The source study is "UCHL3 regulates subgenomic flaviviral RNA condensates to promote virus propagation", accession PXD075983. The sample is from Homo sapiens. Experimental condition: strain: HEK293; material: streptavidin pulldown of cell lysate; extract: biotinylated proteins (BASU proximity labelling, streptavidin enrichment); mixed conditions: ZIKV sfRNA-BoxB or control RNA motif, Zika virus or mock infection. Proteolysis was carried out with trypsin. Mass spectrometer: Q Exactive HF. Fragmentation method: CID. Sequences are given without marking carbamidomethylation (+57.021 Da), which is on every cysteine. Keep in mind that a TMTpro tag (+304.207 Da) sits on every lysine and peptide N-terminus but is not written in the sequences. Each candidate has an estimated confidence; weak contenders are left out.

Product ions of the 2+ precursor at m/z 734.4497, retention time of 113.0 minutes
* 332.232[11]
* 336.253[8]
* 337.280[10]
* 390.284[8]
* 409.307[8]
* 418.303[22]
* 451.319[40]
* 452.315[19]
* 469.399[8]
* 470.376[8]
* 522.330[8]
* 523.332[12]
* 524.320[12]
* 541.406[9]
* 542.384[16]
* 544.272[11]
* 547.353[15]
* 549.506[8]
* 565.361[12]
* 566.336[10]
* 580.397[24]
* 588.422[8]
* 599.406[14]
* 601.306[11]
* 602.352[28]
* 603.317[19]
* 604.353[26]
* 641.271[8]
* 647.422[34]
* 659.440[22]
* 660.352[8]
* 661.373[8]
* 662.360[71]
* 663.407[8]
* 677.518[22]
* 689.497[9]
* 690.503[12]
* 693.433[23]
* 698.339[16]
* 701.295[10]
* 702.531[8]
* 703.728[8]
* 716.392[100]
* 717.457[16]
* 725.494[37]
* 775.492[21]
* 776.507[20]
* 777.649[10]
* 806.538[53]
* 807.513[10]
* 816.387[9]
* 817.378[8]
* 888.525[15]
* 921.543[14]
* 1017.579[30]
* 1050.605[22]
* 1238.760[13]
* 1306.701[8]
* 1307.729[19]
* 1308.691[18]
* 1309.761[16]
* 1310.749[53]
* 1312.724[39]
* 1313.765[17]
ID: LEDLLEK
Assignment confidence: 99%
Close rivals: none
Calculated mass: 1466.8841 Da; Precursor mass error: +0.5 ppm; Cleavages seen: 6 of 6; Protein's organism: Homo sapiens; Neutral mass: 1466.885 Da
Peak annotations:
m/z 451.319: y1
m/z 693.433: y3
m/z 806.538: y4
m/z 921.543: y5
m/z 1050.605: y6
m/z 418.303: b1
m/z 547.353: b2
m/z 662.360: b3
m/z 888.525: b5
m/z 1017.579: b6
m/z 452.315: y1 M+1